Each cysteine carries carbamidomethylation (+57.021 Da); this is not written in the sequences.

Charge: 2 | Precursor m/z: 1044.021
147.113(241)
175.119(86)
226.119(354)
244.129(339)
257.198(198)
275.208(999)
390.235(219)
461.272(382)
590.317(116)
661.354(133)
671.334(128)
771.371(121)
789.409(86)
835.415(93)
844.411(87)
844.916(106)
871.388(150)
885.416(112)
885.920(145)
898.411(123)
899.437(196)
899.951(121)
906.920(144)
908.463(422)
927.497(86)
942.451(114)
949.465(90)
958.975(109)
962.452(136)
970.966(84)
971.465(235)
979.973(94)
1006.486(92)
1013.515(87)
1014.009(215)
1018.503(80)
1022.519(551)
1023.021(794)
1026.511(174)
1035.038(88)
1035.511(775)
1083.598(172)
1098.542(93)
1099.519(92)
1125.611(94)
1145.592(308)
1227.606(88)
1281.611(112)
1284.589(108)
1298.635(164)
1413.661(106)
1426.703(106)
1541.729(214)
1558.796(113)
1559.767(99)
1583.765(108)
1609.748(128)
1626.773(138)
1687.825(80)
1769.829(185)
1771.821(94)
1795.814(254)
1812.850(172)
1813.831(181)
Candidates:
  [+43.0058]-LDKENALDRAEQAEADKK	tentative
  [+43.0058]-LDKENAIDRAEQAEADKK	tentative
These differ only by I and L, which have the same mass.
Precursor neutral mass: 2086.027 Da
Interpreted peaks (best match): y1 (147.113), a2 (244.129), y2-H2O (257.198), y2 (275.208), y3 (390.235), y4 (461.272), y5 (590.317), y6 (661.354), y14-NH3++ (771.371), y7 (789.409), y15-H2O++ (835.415), y15++ (844.411), y15++ isotope (844.916), b16-NH3++ (898.411), y16-NH3++ (899.951), b16++ (906.920), y16++ (908.463), b8 (942.451), b17-NH3++ (962.452), b17++ (970.966), precursor-NH3++ (1035.511), b9 (1098.542), y10 (1145.592), b11-NH3 (1281.611), b11 (1298.635), b12 (1426.703), y14 (1558.796), b14-NH3 (1609.748), b14 (1626.773), y15 (1687.825), b16-NH3 (1795.814), b16 (1812.850)

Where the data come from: The specimen is from Homo sapiens. Experimental condition: material: lung tissue; clinical group: lung squamous cell carcinoma tumor; method: label-free LC-MS/MS, Q Exactive, basic reversed-phase fractionation; fraction: bRPLC fraction 10. Digest: trypsin. Which fragmentation method? HCD.